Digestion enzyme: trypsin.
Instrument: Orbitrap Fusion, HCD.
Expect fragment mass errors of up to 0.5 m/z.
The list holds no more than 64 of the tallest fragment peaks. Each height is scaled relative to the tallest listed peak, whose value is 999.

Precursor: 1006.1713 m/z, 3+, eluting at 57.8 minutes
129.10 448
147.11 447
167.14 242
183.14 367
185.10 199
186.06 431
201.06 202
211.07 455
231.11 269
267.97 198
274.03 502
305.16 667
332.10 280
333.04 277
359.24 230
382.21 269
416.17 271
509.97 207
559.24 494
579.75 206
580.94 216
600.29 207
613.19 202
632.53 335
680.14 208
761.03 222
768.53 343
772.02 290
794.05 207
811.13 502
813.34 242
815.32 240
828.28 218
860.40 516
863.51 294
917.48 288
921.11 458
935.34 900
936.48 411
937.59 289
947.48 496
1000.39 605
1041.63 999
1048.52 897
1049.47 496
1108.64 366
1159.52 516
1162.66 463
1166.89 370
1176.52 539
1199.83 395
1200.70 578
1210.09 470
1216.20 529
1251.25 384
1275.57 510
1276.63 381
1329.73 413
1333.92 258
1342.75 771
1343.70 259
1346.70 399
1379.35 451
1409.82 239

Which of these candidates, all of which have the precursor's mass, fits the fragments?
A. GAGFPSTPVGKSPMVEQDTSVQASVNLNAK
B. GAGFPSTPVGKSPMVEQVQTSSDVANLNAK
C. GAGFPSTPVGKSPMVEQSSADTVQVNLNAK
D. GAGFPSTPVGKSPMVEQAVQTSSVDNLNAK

Answer: D, GAGFPSTPVGKSPMVEQAVQTSSVDNLNAK. Matched b and y ions stand at 11 for A, 13 for B, 11 for C and 17 for D.

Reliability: very high, 99%
Peak identities: y1 147.11, y3 332.10, y5 559.24, y8 860.40, y9 947.48, y10 1048.52, y11 1176.52, y12 1275.57, y13 1346.70, y17++ 917.48, y26++ 1342.75, b3 186.06, b16++ 772.02, b19++ 921.11, y2-NH3 201.06, b7-H2O 600.29, b2 or y1-H2O 129.10, prec-H2O+++ 1000.39, y10 isotope 1049.47, y12 isotope 1276.63